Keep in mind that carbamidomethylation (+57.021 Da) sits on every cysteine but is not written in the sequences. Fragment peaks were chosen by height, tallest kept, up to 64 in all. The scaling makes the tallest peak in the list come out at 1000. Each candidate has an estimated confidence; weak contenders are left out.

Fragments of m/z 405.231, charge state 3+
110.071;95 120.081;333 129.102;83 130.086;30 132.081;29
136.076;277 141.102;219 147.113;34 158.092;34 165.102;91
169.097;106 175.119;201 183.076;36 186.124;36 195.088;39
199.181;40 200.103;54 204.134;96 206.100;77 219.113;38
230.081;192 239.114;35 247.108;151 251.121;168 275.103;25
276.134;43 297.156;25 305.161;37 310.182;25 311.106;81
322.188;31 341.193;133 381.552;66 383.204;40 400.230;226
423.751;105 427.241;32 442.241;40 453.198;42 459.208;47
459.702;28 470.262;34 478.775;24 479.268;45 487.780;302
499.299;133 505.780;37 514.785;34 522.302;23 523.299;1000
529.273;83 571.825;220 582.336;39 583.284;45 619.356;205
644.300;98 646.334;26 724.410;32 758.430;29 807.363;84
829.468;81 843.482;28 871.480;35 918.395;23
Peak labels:
175.119 → y1 +R
322.188 → y2 +F
522.302 → y4 +TV
619.356 → y5 +P
310.182 → y5++
423.751 → y7++ +AR
487.780 → y8++ +Q
523.299 → y9++ +A
571.825 → y10++ +P
381.552 → y10+++
169.097 → b2 +AP
158.092 → y1-NH3
305.161 → y2-NH3
758.430 → y6-NH3
829.468 → y7-NH3
478.775 → y8-H2O++
479.268 → y8-NH3++
514.785 → y9-NH3++
141.102 → a2
200.103 → internal AQ
297.156 → internal PAQ
427.241 → internal AQAR
120.081 → imm(F)
Sequence: APAQARPTVFR
Assignment confidence: very high, 99%
Molecular formula: C54H88N18O14; Calculated monoisotopic mass: 1212.6727 Da; Intensity explained: 52%; Bonds covered: 8 of 10; Protein match: 5'-AMP-activated protein kinase subunit beta-1 (PRKAB1, Q9Y478)

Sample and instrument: Derived from Homo sapiens. Digested with trypsin. Method used for fragmentation: HCD.